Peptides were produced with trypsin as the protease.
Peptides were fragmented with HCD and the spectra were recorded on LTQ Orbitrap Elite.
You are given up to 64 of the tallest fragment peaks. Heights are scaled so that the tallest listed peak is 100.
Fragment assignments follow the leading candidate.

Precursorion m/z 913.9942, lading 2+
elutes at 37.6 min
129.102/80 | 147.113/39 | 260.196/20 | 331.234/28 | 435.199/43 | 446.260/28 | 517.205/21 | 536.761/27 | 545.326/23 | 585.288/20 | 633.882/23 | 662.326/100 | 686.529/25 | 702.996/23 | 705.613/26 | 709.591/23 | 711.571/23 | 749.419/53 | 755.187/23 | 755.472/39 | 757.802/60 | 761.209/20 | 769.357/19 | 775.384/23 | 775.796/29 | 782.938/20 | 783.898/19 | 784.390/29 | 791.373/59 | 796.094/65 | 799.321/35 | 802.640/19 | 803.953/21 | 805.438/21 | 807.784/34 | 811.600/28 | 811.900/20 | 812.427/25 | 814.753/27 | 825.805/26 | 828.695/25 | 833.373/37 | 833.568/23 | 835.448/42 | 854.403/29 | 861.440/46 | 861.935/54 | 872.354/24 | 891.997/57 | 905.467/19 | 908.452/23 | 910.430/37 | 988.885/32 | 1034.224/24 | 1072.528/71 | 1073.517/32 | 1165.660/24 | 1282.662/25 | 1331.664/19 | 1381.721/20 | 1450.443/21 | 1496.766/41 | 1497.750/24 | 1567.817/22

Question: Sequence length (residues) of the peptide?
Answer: It contains 16 residues.

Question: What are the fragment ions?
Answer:
y1-18	129.10
y1	147.11
y2	260.20
y3	331.23
b3	435.20
y4	446.26
b9(2+)	536.76
y5	545.33
b10(2+)	585.29
b5	662.33
y7	755.47
b14-18(2+)	775.38
b14(2+)	784.39
precursor-17(2+)	905.47
b9	1072.53
y11	1165.66
b11	1282.66
b12	1381.72
b13	1496.77

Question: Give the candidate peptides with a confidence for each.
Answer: RYDQVPANQPIVDALK
P(correct): 99%

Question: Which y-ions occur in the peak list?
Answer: y1, y2, y3, y4, y5, y7 and y11.